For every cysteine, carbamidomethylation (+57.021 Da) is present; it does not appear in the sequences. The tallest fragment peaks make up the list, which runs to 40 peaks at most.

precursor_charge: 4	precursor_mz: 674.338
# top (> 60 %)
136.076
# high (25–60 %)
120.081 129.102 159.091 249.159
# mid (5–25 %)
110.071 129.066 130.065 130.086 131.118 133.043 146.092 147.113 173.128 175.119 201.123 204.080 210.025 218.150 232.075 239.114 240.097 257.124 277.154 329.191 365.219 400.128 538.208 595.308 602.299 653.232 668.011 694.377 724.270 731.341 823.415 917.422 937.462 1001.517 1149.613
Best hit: YLQQCPFEDHVKLVNEVTEFAK [strong]
Formula: C122H184N30O37S
Theoretical neutral mass: 2693.3159 Da
Species: Homo sapiens
Assigned peaks: immonium H at 110.071; immonium F at 120.081; y1-H2O at 129.102; y1-NH3 at 130.086; immonium C(cam) at 133.043; immonium Y at 136.076; y1 at 147.113; y2-NH3 at 201.123; y2 at 218.150; a2 at 249.159; internal QQ at 257.124; b2 at 277.154; y3 at 365.219; y5 at 595.308; y17^3+ at 668.011; y6 at 694.377; y7 at 823.415; y8 at 937.462; y17^2+ at 1001.517; y10 at 1149.613

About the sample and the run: This one is from Homo sapiens. Experimental condition: material: urine; clinical group: healthy; extract: protein fraction (ultrafiltration retentate, digested); fraction: fraction 7-9; method: LC-MS/MS, Q Exactive. Precursors were fragmented using HCD.